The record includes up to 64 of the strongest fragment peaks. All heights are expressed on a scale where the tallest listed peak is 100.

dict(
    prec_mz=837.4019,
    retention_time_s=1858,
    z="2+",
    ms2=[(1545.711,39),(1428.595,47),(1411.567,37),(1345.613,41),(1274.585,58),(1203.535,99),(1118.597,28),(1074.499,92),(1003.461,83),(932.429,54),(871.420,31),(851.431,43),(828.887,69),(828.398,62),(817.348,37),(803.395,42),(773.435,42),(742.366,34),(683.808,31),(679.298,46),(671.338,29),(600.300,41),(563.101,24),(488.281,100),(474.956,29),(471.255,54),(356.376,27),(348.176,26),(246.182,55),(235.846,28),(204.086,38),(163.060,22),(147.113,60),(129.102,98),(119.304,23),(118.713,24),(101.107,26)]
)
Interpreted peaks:
ion	m/z
y_5	488.281
y_12	1203.535
y_1-H2O	129.102
y_11	1074.499
y_10	1003.461
prec-NH3++	828.887
prec-H2O++	828.398
y_1	147.113
y_13	1274.585
y_2	246.182
b_5	471.255
y_9	932.429
b_15	1428.595
b_14++	679.298
y_8	803.395
y_14	1345.613
b_6	600.300
y_16	1545.711
b_8	742.366
b_9	871.420
b_7	671.338
a_1	101.107
Candidates:
1. KAEAAEAAEEADNGAVK: 99%
Formula: C68H112N20O29 | Monoisotopic mass: 1672.7904 Da | Intensity explained: 73% | Backbone bonds with an ion: 12 of 16 | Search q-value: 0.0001 | Protein match: Nop domain-containing protein (AXG93_3105s1200, A0A176WKQ4) | Organism: Marchantia polymorpha | Observed mass: 1672.789 Da | Order not shown by the fragments: A2-E3, E10-D12, N13-G14

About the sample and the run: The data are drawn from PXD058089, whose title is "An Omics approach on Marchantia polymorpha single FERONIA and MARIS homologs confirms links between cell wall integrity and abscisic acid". The sample originates from Marchantia polymorpha. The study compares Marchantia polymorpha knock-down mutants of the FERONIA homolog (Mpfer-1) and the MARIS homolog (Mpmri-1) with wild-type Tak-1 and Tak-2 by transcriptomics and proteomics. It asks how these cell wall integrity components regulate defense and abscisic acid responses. The sample: run type: fraction series; material: thallus with rhizoids; pooled conditions: Tak-1, Tak-2, Mpfer-1, Mpmri-1; extract: strong cation exchange fractionation; fraction: SCX fraction 6. Enzyme used for proteolysis: trypsin. Data were collected with HCD fragmentation on Q Exactive Plus.